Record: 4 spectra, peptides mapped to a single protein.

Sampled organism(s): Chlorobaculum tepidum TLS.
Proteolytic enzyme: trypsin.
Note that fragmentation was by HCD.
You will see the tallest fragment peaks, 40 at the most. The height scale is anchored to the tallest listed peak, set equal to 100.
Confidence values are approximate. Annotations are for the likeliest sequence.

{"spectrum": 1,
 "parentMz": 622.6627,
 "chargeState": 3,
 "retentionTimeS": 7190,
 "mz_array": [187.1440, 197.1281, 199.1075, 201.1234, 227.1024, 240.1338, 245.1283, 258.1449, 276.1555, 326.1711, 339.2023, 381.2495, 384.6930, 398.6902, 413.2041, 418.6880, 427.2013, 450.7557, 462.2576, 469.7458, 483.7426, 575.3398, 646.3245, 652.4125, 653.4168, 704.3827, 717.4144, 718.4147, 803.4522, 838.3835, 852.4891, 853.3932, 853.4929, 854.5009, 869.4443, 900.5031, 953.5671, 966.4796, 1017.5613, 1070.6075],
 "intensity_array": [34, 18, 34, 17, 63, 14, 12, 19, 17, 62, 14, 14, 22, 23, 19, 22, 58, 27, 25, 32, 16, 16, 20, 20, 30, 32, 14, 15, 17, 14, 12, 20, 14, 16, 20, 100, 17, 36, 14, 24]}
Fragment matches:
ion	m/z
y2	276.1555
y4	462.2576
y5	575.3398
y6	704.3827
y7	803.4522
y8	900.5031
y8++	450.7557
y10	1070.6075
y16++	869.4443
b7++	398.6902
b8	853.3932
b8++	427.2013
b9	966.4796
b9++	483.7426
b12++	646.3245
y2-H2O	258.1449
b3-NH3	240.1338
b8-NH3++	418.6880
int. PV	197.1281
int. IS	201.1234
int. PVE	326.1711
Possible peptides:
- KAGWDTHGLPVEISVEK	99%

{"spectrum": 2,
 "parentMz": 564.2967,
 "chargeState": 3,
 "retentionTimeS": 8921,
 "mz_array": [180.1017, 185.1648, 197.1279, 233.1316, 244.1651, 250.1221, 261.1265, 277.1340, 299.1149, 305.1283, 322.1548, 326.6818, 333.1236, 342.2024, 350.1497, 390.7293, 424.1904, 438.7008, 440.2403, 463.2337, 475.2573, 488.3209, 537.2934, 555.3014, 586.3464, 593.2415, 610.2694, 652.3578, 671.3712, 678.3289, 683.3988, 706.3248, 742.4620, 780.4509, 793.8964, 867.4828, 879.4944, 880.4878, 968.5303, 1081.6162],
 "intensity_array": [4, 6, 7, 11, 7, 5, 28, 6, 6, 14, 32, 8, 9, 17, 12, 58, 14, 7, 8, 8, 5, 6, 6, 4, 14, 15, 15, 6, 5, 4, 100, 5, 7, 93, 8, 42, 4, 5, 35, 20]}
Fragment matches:
ion	m/z
y2	244.1651
y4	586.3464
y5	683.3988
y5++	342.2024
y6	780.4509
y6++	390.7293
y7	867.4828
y8	968.5303
y9	1081.6162
y11++	671.3712
b2	350.1497
b3	463.2337
b4	610.2694
a2	322.1548
int. LM[+15.9949]-CO	233.1316
int. LM[+15.9949]	261.1265
int. YLM[+15.9949]	424.1904
int. PWR	440.2403
int. LM[+15.9949]IT	475.2573
int. PPWR	537.2934
Possible peptides:
- WYLM[+15.9949]ITSPPWRPK	99%

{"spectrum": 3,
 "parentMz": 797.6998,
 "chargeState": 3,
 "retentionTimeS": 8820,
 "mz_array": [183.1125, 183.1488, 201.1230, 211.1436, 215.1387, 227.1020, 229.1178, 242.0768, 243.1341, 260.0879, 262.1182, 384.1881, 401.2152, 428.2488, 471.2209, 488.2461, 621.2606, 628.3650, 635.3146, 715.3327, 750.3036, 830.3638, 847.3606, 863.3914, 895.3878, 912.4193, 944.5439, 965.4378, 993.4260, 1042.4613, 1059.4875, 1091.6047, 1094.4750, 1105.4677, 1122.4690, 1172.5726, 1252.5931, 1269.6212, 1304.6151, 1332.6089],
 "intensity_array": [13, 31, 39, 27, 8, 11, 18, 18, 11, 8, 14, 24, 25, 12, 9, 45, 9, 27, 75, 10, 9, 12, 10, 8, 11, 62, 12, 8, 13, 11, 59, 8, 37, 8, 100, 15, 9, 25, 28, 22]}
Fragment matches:
ion	m/z
y3	401.2152
y4	488.2461
y5	635.3146
y7	912.4193
y8	1059.4875
y9	1172.5726
y10	1269.6212
b3	260.0879
b7	715.3327
b8	830.3638
b9	993.4260
b10	1122.4690
b12	1332.6089
y3-NH3	384.1881
y4-NH3	471.2209
y7-NH3	895.3878
y8-NH3	1042.4613
y10-NH3	1252.5931
b3-H2O	242.0768
a9	965.4378
a10	1094.4750
a12	1304.6151
int. PL-CO	183.1488
int. DL-CO	201.1230
int. PL	211.1436
int. LE-CO	215.1387
int. EP	227.1020
int. DL	229.1178
int. LE	243.1341
int. FN	262.1182
Possible peptides:
- GSDLEGRDYEPLFNYFSPER	99%

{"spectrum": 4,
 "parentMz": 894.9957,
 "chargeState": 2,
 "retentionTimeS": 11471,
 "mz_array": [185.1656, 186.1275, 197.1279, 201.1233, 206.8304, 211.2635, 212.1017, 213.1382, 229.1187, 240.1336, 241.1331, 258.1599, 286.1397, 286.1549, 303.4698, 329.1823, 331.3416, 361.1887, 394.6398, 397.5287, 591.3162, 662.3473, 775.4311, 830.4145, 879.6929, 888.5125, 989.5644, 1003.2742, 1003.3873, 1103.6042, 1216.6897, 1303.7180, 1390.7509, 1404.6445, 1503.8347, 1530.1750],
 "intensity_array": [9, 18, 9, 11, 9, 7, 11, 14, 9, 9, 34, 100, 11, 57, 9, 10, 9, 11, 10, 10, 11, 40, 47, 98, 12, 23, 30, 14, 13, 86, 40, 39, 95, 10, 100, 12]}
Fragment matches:
ion	m/z
y5	591.3162
y6	662.3473
y7	775.4311
y8	888.5125
y9	989.5644
y10	1103.6042
y11	1216.6897
y12	1303.7180
y13	1390.7509
y14	1503.8347
b2	286.1549
a2	258.1599
int. LS	201.1233
int. EV	229.1187
int. LNT	329.1823
Possible peptides:
- WVLSSLNTLIAEVTSR	99%

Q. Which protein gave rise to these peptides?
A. Isoleucine--tRNA ligase (ileS, Q8KFL5).

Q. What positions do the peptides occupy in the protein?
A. KAGWDTHGLPVEISVEK (85-101), GSDLEGRDYEPLFNYFSPER (290-309), WYLMITSPPWRPK (649-661), WVLSSLNTLIAEVTSR (713-728).

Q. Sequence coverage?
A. They cover 66 of 1084 residues (6%).